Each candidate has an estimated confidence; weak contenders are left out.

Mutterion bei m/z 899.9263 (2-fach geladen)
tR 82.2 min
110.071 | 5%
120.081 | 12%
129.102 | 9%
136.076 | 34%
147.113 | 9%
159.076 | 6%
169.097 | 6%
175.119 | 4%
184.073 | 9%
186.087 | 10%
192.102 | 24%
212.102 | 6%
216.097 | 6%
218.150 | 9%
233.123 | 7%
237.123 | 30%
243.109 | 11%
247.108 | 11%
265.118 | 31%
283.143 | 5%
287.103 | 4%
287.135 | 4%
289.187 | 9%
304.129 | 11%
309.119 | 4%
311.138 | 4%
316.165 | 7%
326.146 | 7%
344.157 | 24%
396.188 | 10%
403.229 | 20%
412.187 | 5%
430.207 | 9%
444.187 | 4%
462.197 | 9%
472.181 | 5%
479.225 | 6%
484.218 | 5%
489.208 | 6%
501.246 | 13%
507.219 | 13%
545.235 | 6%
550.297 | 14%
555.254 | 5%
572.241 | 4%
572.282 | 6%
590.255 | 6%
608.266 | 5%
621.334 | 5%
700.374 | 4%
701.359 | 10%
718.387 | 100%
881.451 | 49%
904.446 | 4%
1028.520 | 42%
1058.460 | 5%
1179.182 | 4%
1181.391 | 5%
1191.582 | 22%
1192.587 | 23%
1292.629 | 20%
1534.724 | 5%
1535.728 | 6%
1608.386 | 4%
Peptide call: YTGGQTYFYPAFNAAK
Probability: 0.99
Calculated monoisotopic mass: 1797.8362 Da
Bond coverage: 12 of 15
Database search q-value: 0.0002
From protein: Cpii coat sec24 protein (A0A0F7SHF1)
Order not shown by the fragments: Y1-T2, G3-Q5
Peak annotations: y1 at 147.113, y2 at 218.150, y3 at 289.187, y4 at 403.229, y5 at 550.297, y6 at 621.334, y7 at 718.387, y8 at 881.451, y9 at 1028.520, y10 at 1191.582, y11 at 1292.629, y14 at 1534.724, b2 at 265.118, b5 at 507.219, b6 at 608.266, y1-18 at 129.102, y7-17 at 701.359, b2-18 at 247.108, b3-18 at 304.129, b5-18 at 489.208, b6-18 at 590.255, a2 at 237.123, a5 at 479.225, int(TG) at 159.076, int(PA) at 169.097, int(GQ) at 186.087, int(TGG) at 216.097, int(GGQ) at 243.109, int(YF-28) at 283.143, int(GQT) at 287.135, int(YF) at 311.138, int(PAF) at 316.165, int(TGGQ) at 344.157, int(TYF) at 412.187, int(PAFN) at 430.207, int(PAFNA) at 501.246, int(PAFNAA) at 572.282, imm F at 120.081, imm Y at 136.076, y10 13C at 1192.587, y14 13C at 1535.728

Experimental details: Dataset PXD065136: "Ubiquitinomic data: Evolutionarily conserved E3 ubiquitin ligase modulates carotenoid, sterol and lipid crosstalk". The origin of the sample is Phaffia rhodozyma. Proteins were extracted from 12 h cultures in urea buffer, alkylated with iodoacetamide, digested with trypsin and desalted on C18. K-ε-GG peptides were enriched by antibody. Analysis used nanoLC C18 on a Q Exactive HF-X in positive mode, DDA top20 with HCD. Conditions of this sample: strain: CBS 6938; material: cells; time: 12 h culture; extract: K-ε-GG ubiquitin remnant peptide enrichment. The protein sample was treated with trypsin for digestion. Instrument used: Q Exactive HF-X. Fragmentation used: HCD.